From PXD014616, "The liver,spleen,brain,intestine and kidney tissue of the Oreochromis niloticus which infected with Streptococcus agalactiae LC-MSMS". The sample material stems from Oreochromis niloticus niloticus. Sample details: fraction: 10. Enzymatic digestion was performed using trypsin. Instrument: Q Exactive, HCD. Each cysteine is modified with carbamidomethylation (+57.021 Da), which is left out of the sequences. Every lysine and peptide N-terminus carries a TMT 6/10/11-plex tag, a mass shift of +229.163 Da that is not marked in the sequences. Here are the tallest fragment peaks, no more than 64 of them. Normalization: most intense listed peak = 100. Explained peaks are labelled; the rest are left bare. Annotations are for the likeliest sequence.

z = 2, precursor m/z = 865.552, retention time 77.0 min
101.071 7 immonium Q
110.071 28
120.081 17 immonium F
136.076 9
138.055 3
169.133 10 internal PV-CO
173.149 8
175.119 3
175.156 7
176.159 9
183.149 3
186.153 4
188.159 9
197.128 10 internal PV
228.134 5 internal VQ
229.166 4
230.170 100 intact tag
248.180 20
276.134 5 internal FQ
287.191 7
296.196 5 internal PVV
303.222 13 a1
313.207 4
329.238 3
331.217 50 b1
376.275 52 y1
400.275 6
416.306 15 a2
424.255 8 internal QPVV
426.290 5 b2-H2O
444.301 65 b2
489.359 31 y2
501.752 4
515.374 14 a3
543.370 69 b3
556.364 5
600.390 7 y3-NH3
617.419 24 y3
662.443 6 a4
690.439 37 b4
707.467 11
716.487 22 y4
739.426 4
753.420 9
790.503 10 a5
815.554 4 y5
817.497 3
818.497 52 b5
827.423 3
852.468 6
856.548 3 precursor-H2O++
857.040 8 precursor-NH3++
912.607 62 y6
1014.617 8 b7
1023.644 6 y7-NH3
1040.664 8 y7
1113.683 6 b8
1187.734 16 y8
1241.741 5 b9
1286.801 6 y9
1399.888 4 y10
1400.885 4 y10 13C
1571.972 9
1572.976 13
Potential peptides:
1) TLVFQPVVQLK (0.99)
Modified residues: only the fixed ones | Chemical formula: C77[13C]8H142N16[15N]2O19 | Calculated monoisotopic mass: 1729.0908 Da | Backbone bonds with an ion: 10 of 10 | Order not fixed by the main ion series: none